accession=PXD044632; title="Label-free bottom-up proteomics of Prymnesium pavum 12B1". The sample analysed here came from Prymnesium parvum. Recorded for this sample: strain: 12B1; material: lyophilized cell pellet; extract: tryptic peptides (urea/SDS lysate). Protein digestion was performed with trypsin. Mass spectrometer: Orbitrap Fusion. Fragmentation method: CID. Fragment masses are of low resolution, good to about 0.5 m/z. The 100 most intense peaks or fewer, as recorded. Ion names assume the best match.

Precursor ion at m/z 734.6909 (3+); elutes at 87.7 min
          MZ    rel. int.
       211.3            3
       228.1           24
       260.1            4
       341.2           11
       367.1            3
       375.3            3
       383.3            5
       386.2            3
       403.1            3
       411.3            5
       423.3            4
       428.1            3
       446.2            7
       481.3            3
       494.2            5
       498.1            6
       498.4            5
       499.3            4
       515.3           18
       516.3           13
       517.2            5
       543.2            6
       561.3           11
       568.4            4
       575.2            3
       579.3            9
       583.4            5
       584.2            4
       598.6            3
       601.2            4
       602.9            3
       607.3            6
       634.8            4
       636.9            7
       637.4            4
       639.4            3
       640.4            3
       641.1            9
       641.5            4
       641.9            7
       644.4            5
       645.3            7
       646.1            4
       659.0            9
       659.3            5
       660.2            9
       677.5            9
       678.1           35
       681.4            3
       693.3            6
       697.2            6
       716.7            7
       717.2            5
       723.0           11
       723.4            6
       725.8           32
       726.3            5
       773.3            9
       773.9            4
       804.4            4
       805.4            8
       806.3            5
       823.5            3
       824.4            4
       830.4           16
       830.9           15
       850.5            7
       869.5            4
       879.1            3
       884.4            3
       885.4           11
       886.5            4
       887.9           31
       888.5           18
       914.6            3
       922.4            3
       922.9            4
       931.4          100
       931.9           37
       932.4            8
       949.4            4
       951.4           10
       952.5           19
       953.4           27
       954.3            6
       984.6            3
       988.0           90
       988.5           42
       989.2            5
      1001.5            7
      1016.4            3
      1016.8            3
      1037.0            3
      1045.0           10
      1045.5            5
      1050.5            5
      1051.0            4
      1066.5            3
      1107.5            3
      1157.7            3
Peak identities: y16^2 931.4, y17^2 988.0, y15^2 887.9, b2 228.1, a5 515.3, y14^2 830.4, b3 341.2, y18^2 1045.0, y13^2 773.3, y17^3 659.0, y10^2 579.3, b11-18^2 or b11-17^2 641.1, y9 1001.5, b5 543.2, b9 1045.5, y2 260.1, y5 575.2, b4 428.1, y10 1157.7
Plausible peptides:
* LNLSDNC[Carbamidomethyl]IDRPSELADELK: near certain
Modifications: carbamidomethylation on C7
Error: -5.7 ppm
Intensity explained: 38%
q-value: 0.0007
Observed mass: 2201.051 Da
Order not fixed by the main ion series: C7-D9, P11-L14, A15-E17, L18-K19